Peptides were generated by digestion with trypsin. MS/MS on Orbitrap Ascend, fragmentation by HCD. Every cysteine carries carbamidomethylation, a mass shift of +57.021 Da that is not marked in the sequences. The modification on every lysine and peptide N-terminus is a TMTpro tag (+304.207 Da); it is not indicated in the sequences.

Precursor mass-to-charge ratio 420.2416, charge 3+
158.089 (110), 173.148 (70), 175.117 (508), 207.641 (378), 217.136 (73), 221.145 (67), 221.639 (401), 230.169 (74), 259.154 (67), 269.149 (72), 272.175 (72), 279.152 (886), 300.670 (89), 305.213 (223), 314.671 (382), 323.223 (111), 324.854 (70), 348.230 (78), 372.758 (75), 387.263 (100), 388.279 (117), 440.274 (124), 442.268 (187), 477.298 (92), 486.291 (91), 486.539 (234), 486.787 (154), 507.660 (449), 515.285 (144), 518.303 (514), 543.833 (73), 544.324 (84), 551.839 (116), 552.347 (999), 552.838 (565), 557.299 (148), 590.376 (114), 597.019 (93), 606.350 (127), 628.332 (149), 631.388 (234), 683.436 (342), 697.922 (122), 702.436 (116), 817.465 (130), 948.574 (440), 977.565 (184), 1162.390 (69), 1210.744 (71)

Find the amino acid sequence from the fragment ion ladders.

For the precursor at m/z 420.2416 in charge state 3+, the neutral mass is 1257.703 Da.

Start at 19.018 (water plus a proton) and follow the y series from the C-terminus:
y1 175.117: +156.099 = R
y3 387.263: +212.146 = a gap that may be L/I + V (this step gives no order)
y4 518.303: +131.040 = M
y5 631.388: +113.085 = L/I
y6 702.436: +71.048 = A
y7 817.465: +115.029 = D
Gap between the last y ion and the whole peptide (MH+): 441.25 = H with the terminal +304.21

b series read N-terminus first; origin at a proton (1.007):
b1 442.268: +441.261 = H with the terminal +304.21
b2 557.299: +115.031 = D
b3 628.332: +71.033 = A

So far the sequence reads HDALM[212.146]R, with masses in place of the unread parts. I and L are not distinguished.

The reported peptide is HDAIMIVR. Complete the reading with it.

212.146: IV, 212.152 by calculation
Its calculated mass is 1257.719 Da, and the precursor gives 1257.703.

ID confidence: probable
Peak identities:
158.089: y1-NH3
175.117: y1
221.639: b1(2+)
279.152: b2(2+)
305.213: cleaved tag
314.671: b3(2+)
387.263: y3
442.268: b1
518.303: y4
557.299: b2
628.332: b3
631.388: y5
702.436: y6
817.465: y7